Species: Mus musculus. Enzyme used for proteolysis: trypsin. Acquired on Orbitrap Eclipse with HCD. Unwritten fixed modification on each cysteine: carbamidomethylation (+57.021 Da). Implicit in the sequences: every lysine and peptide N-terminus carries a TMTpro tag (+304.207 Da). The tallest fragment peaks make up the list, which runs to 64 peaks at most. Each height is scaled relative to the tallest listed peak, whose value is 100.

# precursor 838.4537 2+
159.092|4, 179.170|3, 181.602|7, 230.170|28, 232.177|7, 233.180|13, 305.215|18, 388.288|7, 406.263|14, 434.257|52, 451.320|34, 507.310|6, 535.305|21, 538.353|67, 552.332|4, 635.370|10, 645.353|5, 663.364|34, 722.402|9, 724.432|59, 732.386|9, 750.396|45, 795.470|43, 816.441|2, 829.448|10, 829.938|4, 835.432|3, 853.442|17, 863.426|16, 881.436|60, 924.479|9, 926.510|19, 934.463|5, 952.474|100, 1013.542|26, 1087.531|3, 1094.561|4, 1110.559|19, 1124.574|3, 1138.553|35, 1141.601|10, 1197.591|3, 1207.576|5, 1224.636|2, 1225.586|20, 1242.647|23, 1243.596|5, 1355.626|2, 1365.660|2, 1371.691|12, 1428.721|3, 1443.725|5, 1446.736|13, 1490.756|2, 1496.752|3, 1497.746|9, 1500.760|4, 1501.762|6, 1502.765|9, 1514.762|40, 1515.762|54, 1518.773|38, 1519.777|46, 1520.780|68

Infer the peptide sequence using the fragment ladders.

The neutral mass calculated from the precursor m/z 838.4537 and charge 2+ is 1674.893 Da.

Stepping through the y ions from the C-terminus, beginning from water plus a proton (19.018):
y1 451.320: +432.302 = K(+304.21)
y2 538.353: +87.033 = S
y3 724.432: +186.079 = W
y4 795.470: +71.038 = A
y5 926.510: +131.040 = M
y6 1013.542: +87.032 = S
y7 1141.601: +128.059 = Q
y8 1242.647: +101.046 = T
MH+ - last y ion: 433.25 = E with the terminal +304.21

The b ladder begins at 1.007 (a proton) and is read from the N-terminus:
b1 434.257: +433.250 = E with the terminal +304.21
b2 535.305: +101.048 = T
b3 663.364: +128.059 = Q
b4 750.396: +87.032 = S
b5 881.436: +131.040 = M
b6 952.474: +71.038 = A
b7 1138.553: +186.079 = W
b8 1225.586: +87.033 = S
Last b ion to whole peptide (MH+, less water): 432.30 = K(+304.21)

The peptide in the match is ETQSMAWSK, at 1674.890 Da by calculation.

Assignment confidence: confident
Assigned peaks:
m/z 159.092: imm(W)
m/z 305.215: tag ion
m/z 406.263: a1
m/z 434.257: b1
m/z 451.320: y1
m/z 507.310: a2
m/z 535.305: b2
m/z 538.353: y2
m/z 635.370: a3
m/z 645.353: b3-H2O
m/z 663.364: b3
m/z 722.402: a4
m/z 724.432: y3
m/z 732.386: b4-H2O
m/z 750.396: b4
m/z 795.470: y4
m/z 829.448: p-H2O^2+
m/z 829.938: p-NH3^2+
m/z 853.442: a5
m/z 863.426: b5-H2O
m/z 881.436: b5
m/z 924.479: a6
m/z 926.510: y5
m/z 934.463: b6-H2O
m/z 952.474: b6
m/z 1013.542: y6
m/z 1110.559: a7
m/z 1124.574: y7-NH3
m/z 1138.553: b7
m/z 1141.601: y7
m/z 1197.591: a8
m/z 1207.576: b8-H2O
m/z 1224.636: y8-H2O
m/z 1225.586: b8
m/z 1242.647: y8